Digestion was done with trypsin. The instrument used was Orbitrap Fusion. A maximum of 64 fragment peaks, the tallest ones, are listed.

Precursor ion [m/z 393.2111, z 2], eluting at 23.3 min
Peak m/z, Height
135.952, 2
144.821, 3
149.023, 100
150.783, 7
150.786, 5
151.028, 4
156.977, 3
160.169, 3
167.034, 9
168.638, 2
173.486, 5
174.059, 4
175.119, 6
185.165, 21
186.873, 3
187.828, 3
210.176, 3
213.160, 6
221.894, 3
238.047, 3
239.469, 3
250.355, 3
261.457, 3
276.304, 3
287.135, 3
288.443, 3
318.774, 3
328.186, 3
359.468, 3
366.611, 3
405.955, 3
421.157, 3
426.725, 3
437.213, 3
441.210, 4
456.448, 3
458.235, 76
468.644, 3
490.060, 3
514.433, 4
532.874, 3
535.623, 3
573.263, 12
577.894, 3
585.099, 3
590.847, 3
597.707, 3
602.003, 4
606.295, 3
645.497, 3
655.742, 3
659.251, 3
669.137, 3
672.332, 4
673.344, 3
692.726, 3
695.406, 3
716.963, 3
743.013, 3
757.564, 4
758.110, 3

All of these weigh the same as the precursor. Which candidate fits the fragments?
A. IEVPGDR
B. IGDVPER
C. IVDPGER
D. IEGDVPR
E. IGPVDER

Answer: C (IVDPGER). In terms of matched b and y ions, the counts are 2 for A, 2 for B, 7 for C, 2 for D and 2 for E.

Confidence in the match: confident
Peaks accounted for:
m/z 175.119: y1
m/z 185.165: a2
m/z 213.160: b2
m/z 287.135: y5++
m/z 328.186: b3
m/z 441.210: y4-NH3
m/z 458.235: y4
m/z 573.263: y5
m/z 672.332: y6